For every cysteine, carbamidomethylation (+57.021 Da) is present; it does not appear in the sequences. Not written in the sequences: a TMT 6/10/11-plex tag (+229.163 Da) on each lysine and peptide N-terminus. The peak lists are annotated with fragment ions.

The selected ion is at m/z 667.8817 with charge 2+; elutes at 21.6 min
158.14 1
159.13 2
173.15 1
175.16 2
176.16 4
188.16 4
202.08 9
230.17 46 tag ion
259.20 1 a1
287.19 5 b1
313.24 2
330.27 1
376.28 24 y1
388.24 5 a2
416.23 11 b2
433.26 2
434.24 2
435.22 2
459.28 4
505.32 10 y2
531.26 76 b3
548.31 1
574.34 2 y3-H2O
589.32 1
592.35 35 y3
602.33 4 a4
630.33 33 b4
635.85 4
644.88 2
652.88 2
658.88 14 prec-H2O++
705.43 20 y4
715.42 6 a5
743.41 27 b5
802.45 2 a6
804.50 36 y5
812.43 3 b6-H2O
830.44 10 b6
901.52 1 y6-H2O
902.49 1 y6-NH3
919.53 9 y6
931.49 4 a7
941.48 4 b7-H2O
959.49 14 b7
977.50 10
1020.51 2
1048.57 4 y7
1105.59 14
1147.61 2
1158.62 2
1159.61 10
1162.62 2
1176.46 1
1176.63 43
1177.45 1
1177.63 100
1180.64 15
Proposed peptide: GEDVISEK (0.99)
Calculated mass: 1333.7495 Da
Share of listed intensity explained: 62%
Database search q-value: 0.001
Measured neutral mass: 1333.749 Da

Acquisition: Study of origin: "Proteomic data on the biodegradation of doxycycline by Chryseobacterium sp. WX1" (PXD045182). Source species: Chryseobacterium sp. P567. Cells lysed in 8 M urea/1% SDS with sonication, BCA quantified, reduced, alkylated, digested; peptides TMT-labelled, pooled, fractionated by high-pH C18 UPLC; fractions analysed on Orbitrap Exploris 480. Sample conditions: strain: WX1; material: cells; time: 24 h; medium: doxycycline degradation medium. Digested with trypsin. Acquisition details: instrument Orbitrap Exploris 480, fragmentation HCD.